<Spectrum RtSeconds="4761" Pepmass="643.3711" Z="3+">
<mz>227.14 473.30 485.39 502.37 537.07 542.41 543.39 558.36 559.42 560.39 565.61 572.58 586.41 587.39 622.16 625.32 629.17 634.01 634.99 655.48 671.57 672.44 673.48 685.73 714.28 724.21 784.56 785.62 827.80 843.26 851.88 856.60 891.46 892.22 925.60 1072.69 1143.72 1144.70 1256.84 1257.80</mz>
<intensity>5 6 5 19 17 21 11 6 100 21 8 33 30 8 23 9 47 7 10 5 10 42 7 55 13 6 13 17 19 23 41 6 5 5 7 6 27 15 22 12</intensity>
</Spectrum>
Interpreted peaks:
502.37	y4
559.42	y5 +G
672.44	y6 +L
785.62	y7 +L
856.60	y8 +A
851.88	y15(2+)
227.14	b2 +LL
473.30	b4 +DM
586.41	b5 +L
925.60	b8 +PEL
1072.69	b9 +F
537.07	b9(2+)
1143.72	b10 +A
572.58	b10(2+)
1256.84	b11 +L
629.17	b11(2+)
685.73	b12(2+) +L
714.28	b13(2+) +G
827.80	b15(2+) +NL
891.46	b16(2+) +Q
485.39	y4-NH3
542.41	y5-NH3
784.56	a7
560.39	y5 isotope
587.39	b5 isotope
673.48	y6 isotope
1144.70	b10 isotope
1257.80	b11 isotope
Sequences that fit:
1. LLDMLPELFALLGNLQK, probability 99%
Mods: none; Molecular formula: C90H150N20O24S; Matched intensity: 83%; Backbone bonds with an ion: 11 of 16; Neutral mass: 1927.091 Da; Residues whose order the peaks leave open: D3-M4, P6-L8, N14-L15

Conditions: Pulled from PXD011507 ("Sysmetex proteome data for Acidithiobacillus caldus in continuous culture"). The sample analysed here came from Acidithiobacillus caldus. Sample conditions: strain: DSM 8584; genome: GCF_000175575.2; setting: axenic continuous culture, 38 °C; medium: Mackintosh basal salt medium with 5 mM potassium tetrathionate, pH 2.0. Cleavage enzyme: trypsin. Recorded with CID fragmentation (instrument: LTQ Orbitrap Elite). Expect fragment mass errors of up to 0.5 m/z.